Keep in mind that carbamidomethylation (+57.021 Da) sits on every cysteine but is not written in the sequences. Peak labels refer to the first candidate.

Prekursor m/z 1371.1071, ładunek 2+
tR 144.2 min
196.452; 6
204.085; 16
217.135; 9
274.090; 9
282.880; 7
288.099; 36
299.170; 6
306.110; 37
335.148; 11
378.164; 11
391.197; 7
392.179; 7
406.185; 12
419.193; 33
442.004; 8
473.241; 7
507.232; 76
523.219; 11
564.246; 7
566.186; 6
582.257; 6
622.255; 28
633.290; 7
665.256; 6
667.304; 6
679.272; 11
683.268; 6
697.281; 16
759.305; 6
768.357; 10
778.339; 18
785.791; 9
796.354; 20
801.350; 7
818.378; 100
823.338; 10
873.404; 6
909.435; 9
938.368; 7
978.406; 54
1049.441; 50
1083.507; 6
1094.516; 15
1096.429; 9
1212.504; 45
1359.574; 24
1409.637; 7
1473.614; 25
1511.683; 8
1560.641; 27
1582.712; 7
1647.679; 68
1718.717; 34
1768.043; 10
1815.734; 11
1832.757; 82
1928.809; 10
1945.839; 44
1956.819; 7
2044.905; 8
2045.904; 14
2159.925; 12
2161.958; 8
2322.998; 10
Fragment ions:
m/z 288.099: b3-H2O
m/z 299.170: internal INA
m/z 306.110: b3
m/z 335.148: y2
m/z 378.164: internal YDV
m/z 391.197: a4
m/z 392.179: internal IYD
m/z 406.185: y3
m/z 419.193: b4
m/z 507.232: y4
m/z 523.219: internal MIYD
m/z 564.246: b5-H2O
m/z 582.257: b5
m/z 622.255: y5
m/z 679.272: b6-H2O
m/z 697.281: b6
m/z 768.357: a7
m/z 778.339: b7-H2O
m/z 796.354: b7
m/z 801.350: y7-NH3
m/z 818.378: y7
m/z 909.435: b8
m/z 978.406: y8
m/z 1049.441: y9
m/z 1094.516: b10
m/z 1212.504: y10
m/z 1359.574: y11
m/z 1473.614: y12
m/z 1511.683: b14-H2O
m/z 1560.641: y13
m/z 1647.679: y14
m/z 1718.717: y15
m/z 1815.734: y16-NH3
m/z 1832.757: y16
m/z 1928.809: y17-NH3
m/z 1945.839: y17
m/z 2044.905: y18
m/z 2045.904: y18 M+1
m/z 2159.925: y19
m/z 2322.998: y20
Top hit: SSMIYDVINASSNFYACPVDTACR
Match probability: 99%
Elemental formula: C116H177N31O40S3 | Theoretical neutral mass: 2740.1931 Da | Precursor error: +2.4 ppm | Backbone bonds with an ion: 19 of 23 | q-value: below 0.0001 | From protein: Phosphoserine aminotransferase (PSAT1, A0A671XPG8) | Residues: 274-297 | Taxon: Sparus aurata | Observed mass: 2740.200 Da

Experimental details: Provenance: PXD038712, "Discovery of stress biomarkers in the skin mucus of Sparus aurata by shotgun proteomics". The biological source of the sample is Sparus aurata. Sample details: material: skin mucus; treatment: hypoxia. Protease used: trypsin. The data come from Q Exactive.